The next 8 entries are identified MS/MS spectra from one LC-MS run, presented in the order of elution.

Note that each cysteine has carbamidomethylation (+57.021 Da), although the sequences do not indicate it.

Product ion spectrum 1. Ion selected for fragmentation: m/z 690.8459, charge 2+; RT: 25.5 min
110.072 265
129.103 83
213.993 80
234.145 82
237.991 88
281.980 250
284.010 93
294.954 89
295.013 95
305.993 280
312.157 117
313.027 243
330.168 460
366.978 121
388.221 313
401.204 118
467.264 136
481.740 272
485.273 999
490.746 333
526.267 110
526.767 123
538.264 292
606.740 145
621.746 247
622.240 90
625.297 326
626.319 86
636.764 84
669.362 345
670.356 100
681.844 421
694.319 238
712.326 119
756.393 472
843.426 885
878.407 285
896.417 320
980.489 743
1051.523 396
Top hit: (ac)-SSIAHSSPSPPGSK
How sure: 99%
Lower-ranked matches: n/a
Calculated monoisotopic mass: 1379.6681 Da
From protein: TOX high mobility group box family member 2 (TOX2, Q96NM4)
Species: Homo sapiens
Ions assigned: y5 = 485.273; y9 = 843.426; y10 = 980.489; y8 = 756.393; b3 = 330.168; prec-H2O²⁺ = 681.844; y11 = 1051.523; y7 = 669.362; y10²⁺ = 490.746; b6 = 625.297; b9 = 896.417; y4 = 388.221; b5 = 538.264; b9-H2O = 878.407; y10-H2O²⁺ = 481.740; immonium H = 110.072; b7-H2O = 694.319; y5-H2O = 467.264; y11²⁺+i = 526.767; b7 = 712.326; b4 = 401.204; b3-H2O = 312.157; y11²⁺ = 526.267; y13²⁺ = 626.319; y1-H2O = 129.103; y2 = 234.145

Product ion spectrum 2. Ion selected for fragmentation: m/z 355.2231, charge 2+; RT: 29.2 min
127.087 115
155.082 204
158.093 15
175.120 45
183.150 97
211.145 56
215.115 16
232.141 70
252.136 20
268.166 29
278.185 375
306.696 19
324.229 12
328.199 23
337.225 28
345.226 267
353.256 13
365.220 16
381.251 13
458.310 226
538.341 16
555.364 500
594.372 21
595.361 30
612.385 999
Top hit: PGPLLGR
How sure: 99%
Lower-ranked matches: n/a
Calculated monoisotopic mass: 708.4283 Da
From protein: TOX high mobility group box family member 2 (TOX2, Q96NM4)
Species: Homo sapiens
Ions assigned: y6 = 612.385; y5 = 555.364; y5²⁺ = 278.185; y3 = 345.226; y4 = 458.310; b2 = 155.082; a2 = 127.087; internal PL-CO = 183.150; y2 = 232.141; internal PL = 211.145; y1 = 175.120; y6-NH3 = 595.361; internal GPL = 268.166; a4 = 337.225; y3-NH3 = 328.199; b3 = 252.136; y6²⁺ = 306.696; y5-NH3 = 538.341; y2-NH3 = 215.115; b4 = 365.220; y1-NH3 = 158.093; internal GPLL = 381.251; internal PLL = 324.229

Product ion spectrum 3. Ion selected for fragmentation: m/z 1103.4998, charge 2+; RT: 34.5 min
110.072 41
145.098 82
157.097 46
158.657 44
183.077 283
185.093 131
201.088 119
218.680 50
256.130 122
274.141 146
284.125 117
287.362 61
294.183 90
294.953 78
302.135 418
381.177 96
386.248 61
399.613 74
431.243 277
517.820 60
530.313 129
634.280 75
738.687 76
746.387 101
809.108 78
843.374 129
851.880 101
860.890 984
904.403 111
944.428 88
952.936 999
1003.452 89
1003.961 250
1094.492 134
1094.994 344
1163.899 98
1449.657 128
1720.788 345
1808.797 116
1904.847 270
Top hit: (ac)-SATPSPSSSTQEEESEVHFK
How sure: 90%
Lower-ranked matches: n/a
Calculated monoisotopic mass: 2204.9710 Da
From protein: TOX high mobility group box family member 2 (TOX2, Q96NM4)
Species: Homo sapiens
Ions assigned: y17²⁺ = 952.936; y15²⁺ = 860.890; b3 = 302.135; y15 = 1720.788; prec-NH3²⁺ = 1094.994; b2-H2O = 183.077; y3 = 431.243; y17 = 1904.847; a3 = 274.141; prec-H2O²⁺ = 1094.492; internal PS = 185.093; y4 = 530.313; y12 = 1449.657; b2 = 201.088; b3-H2O = 284.125; y16²⁺ = 904.403; y6 = 746.387; y15-H2O²⁺ = 851.880; b4-H2O = 381.177; y2 = 294.183; y18²⁺ = 1003.452; y17-NH3²⁺ = 944.428; internal PS-CO = 157.097; immonium H = 110.072

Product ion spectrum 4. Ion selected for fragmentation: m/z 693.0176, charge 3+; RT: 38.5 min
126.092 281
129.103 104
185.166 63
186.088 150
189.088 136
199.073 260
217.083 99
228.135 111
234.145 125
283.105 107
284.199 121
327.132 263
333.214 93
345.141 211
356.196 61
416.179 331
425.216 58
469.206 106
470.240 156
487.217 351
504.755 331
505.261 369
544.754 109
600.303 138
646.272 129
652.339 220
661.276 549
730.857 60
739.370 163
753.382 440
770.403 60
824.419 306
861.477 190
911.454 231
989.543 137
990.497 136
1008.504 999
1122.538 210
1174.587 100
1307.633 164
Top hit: DTQAAIK(ac)GQNPSATFGDVSK
How sure: 99%
Lower-ranked matches: n/a
Calculated monoisotopic mass: 2076.0124 Da
From protein: TOX high mobility group box family member 2 (TOX2, Q96NM4)
Species: Homo sapiens
Ions assigned: y10 = 1008.504; y7 = 753.382; y5 = 505.261; b5 = 487.217; b4 = 416.179; y10²⁺ = 504.755; y8 = 824.419; immonium K(ac)-NH3 = 126.092; b3-H2O = 327.132; b2-H2O = 199.073; y9 = 911.454; y6 = 652.339; b3 = 345.141; y11 = 1122.538; y13 = 1307.633; y14²⁺ = 739.370; internal K(ac)GQN = 470.240; internal GQ = 186.088; b6 = 600.303; a2 = 189.088; y10-H2O = 990.497; y2 = 234.145; internal IK(ac) = 284.199; internal K(ac)G = 228.135; b5-H2O = 469.206; y1-H2O = 129.103; b2 = 217.083; y3 = 333.214; internal K(ac)GQ = 356.196; y14-NH3²⁺ = 730.857; b7 = 770.403

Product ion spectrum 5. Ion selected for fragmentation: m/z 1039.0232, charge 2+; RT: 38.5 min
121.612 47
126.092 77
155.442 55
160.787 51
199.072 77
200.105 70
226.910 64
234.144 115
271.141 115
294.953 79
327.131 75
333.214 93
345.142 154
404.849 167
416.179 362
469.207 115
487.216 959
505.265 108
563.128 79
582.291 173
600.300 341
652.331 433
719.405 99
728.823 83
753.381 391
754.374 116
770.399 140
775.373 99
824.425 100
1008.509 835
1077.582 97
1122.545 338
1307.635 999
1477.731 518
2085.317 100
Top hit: DTQAAIK(ac)GQNPSATFGDVSK
How sure: 99%
Lower-ranked matches: n/a
Calculated monoisotopic mass: 2076.0124 Da
From protein: TOX high mobility group box family member 2 (TOX2, Q96NM4)
Species: Homo sapiens
Ions assigned: y13 = 1307.635; b5 = 487.216; y10 = 1008.509; y14 = 1477.731; y6 = 652.331; y7 = 753.381; b4 = 416.179; b6 = 600.300; y11 = 1122.545; b6-H2O = 582.291; b3 = 345.142; b7 = 770.399; b5-H2O = 469.207; internal QAA = 271.141; y2 = 234.144; y5 = 505.265; y8 = 824.425; y3 = 333.214; b2-H2O = 199.072; immonium K(ac)-NH3 = 126.092; b3-H2O = 327.131; internal QA = 200.105

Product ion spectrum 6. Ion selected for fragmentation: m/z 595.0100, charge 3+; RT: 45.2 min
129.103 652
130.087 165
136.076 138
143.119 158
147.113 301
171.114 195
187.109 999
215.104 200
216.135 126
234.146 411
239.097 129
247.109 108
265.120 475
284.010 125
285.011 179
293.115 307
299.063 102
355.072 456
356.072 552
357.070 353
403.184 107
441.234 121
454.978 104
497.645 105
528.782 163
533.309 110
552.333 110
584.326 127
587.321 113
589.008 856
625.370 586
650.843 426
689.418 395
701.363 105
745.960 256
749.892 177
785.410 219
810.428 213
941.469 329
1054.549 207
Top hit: EYLKALAAYRASLVSK
How sure: 90%
Lower-ranked matches: n/a
Calculated monoisotopic mass: 1782.0040 Da
From protein: TOX high mobility group box family member 3 (TOX3, O15405)
Species: Homo sapiens
Ions assigned: internal VS = 187.109; prec-H2O³⁺ = 589.008; y1-H2O = 129.103; y12²⁺ = 625.370; a2 = 265.120; y2 = 234.146; y13²⁺ = 689.418; b2 = 293.115; y1 = 147.113; y14²⁺ = 745.960; y1-NH3 = 130.087; immonium Y = 136.076; y2-H2O = 216.135; b5-H2O = 587.321; y10²⁺ = 533.309; y14³⁺ = 497.645

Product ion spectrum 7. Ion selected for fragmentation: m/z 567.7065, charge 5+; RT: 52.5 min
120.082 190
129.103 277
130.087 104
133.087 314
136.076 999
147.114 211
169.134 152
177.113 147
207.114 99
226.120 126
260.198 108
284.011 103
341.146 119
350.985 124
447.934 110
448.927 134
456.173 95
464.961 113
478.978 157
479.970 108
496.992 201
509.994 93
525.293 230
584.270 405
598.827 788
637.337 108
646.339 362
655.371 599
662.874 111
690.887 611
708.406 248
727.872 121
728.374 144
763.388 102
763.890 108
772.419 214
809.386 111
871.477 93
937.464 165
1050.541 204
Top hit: KDPNEPQKPVSAYALFFRDTQAAIK
How sure: 90%
Lower-ranked matches: n/a
Calculated monoisotopic mass: 2833.4763 Da
Ions assigned: immonium Y = 136.076; y10²⁺ = 598.827; y12²⁺ = 690.887; y11²⁺ = 655.371; b5 = 584.270; b12²⁺ = 646.339; y1-H2O = 129.103; y9²⁺ = 525.293; y13²⁺ = 772.419; y1 = 147.114; immonium F = 120.082; b13²⁺+i = 728.374; b2-H2O = 226.120; b13²⁺ = 727.872; internal PNE = 341.146; b7 = 809.386; b14²⁺+i = 763.890; b12-H2O²⁺ = 637.337; y2 = 260.198; y1-NH3 = 130.087; b14²⁺ = 763.388; internal DPNE = 456.173

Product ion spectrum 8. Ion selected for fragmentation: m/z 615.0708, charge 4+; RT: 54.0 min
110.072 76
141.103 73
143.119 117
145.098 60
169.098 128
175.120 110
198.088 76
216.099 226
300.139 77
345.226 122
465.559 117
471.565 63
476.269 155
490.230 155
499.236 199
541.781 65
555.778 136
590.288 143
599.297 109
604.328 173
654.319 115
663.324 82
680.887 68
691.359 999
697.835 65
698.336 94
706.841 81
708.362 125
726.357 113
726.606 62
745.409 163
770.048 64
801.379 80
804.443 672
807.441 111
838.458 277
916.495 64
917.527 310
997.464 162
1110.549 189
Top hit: PAMLASHMSALSQSQLISQMGIR
How sure: 99%
Lower-ranked matches: n/a
Calculated monoisotopic mass: 2456.2338 Da
From protein: TOX high mobility group box family member 2 (TOX2, Q96NM4)
Species: Homo sapiens
Ions assigned: y6 = 691.359; y7 = 804.443; y8 = 917.527; internal SQ = 216.099; b10²⁺ = 499.236; b11 = 1110.549; y5 = 604.328; b10 = 997.464; y4 = 476.269; b10-H2O²⁺ = 490.230; b12-H2O²⁺ = 590.288; b11²⁺ = 555.778; b2 = 169.098; y3 = 345.226; b13-H2O²⁺ = 654.319; y1 = 175.120; b12²⁺ = 599.297; b14-H2O²⁺+i = 698.336; b13²⁺ = 663.324; b14²⁺ = 706.841; b3 = 300.139; immonium H = 110.072; internal SQ-H2O = 198.088; a2 = 141.103; b14-H2O²⁺ = 697.835

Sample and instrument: Source species: Homo sapiens. Cleaved with trypsin. Method used for fragmentation: HCD.